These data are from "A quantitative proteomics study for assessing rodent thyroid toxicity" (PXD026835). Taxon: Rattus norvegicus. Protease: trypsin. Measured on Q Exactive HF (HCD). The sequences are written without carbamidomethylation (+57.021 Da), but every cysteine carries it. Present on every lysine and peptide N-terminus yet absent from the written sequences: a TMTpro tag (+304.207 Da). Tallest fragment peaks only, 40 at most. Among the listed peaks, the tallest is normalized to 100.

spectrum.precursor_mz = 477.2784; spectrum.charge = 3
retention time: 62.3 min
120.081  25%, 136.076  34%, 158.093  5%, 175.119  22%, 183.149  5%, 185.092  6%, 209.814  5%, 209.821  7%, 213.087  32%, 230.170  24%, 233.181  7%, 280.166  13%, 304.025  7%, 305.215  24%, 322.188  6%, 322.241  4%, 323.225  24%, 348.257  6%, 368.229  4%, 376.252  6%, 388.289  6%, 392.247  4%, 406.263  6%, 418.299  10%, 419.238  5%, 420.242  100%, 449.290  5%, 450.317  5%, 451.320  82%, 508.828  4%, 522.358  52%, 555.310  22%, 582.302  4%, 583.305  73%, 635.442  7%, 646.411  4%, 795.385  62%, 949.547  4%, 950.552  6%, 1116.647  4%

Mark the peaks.
| m/z | ion |
|---|---|
| 451.320 | y1 +K |
| 522.358 | y2 +A |
| 635.442 | y3 +L |
| 420.242 | b1 +D |
| 583.305 | b2 +Y |
| 795.385 | b4 +PD |
| 392.247 | a1 |
| 555.310 | a2 |
| 185.092 | PD-28 internal |
| 213.087 | PD internal |
| 136.076 | imm. Y |
| 305.215 | tag ion |

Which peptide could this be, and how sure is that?
DYPDLAK 0.98

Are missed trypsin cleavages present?
It has none.

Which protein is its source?
Sterol carrier protein 2 (Scp2, P11915), residues 34 to 40.